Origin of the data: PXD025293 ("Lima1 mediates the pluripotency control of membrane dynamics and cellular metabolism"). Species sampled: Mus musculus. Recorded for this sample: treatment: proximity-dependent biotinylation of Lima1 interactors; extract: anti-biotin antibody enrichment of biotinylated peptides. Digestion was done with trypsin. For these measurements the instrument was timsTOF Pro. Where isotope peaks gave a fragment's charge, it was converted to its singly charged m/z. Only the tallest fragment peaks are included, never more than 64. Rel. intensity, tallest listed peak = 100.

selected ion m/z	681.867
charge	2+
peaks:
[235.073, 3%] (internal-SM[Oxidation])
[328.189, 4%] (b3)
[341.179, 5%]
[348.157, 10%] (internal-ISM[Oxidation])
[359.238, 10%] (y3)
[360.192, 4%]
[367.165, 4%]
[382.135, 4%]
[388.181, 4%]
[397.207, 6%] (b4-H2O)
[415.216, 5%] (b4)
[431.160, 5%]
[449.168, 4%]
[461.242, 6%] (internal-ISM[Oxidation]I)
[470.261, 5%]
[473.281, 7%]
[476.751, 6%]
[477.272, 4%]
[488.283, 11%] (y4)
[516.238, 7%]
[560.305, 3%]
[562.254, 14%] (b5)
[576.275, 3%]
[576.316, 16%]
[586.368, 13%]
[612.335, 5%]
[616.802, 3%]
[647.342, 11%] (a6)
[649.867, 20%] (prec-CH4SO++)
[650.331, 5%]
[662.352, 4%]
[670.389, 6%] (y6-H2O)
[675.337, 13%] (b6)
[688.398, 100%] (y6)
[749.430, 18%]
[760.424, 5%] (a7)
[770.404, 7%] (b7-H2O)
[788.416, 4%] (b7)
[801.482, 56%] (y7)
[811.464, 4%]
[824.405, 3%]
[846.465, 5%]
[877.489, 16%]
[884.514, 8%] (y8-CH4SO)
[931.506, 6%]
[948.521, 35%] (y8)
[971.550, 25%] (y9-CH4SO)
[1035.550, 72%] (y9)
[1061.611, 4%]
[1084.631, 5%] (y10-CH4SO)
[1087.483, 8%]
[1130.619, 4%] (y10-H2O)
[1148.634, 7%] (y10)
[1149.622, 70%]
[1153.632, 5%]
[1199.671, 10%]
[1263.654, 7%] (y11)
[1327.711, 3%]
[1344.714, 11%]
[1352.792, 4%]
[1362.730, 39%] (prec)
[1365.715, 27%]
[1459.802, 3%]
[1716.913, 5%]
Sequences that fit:
1. VDISM[Oxidation]ILSEAIR - 99%
Modifications: oxidation on M5; Elemental formula: C58H103N15O20S; Calculated monoisotopic mass: 1361.7225 Da; Explained intensity: 61%; Protein's organism: Mus musculus; Residues the ladder does not order: A10-R12